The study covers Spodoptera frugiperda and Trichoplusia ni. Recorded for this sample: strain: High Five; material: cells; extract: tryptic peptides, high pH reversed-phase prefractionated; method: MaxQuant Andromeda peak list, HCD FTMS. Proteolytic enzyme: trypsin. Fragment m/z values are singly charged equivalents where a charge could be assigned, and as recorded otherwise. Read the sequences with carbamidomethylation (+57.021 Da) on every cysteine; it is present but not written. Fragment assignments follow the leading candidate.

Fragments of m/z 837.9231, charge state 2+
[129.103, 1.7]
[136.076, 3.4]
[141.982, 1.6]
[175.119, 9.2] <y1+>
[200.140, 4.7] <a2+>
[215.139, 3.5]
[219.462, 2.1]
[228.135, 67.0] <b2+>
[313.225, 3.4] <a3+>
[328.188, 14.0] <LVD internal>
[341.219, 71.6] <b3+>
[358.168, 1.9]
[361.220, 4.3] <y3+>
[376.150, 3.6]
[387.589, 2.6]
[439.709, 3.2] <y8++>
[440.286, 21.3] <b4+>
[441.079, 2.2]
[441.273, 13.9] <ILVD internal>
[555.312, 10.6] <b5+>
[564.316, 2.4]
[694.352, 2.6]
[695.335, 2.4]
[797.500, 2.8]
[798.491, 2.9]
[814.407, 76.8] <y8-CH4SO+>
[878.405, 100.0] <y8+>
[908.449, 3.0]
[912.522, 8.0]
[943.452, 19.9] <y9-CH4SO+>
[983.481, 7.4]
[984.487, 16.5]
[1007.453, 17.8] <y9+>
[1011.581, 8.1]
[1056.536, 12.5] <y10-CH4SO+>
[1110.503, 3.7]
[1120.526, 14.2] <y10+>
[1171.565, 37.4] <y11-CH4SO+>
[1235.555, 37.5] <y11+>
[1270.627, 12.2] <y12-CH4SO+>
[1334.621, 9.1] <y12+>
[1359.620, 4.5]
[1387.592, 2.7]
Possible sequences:
1. [+43.0058]-AILVDLEPGTM[+15.9949]DSVR: 65%
2. [+43.0058]-AILVDLEP[+15.9949]GTMDSVR: 25%
Too few site-determining ions to place the modification firmly.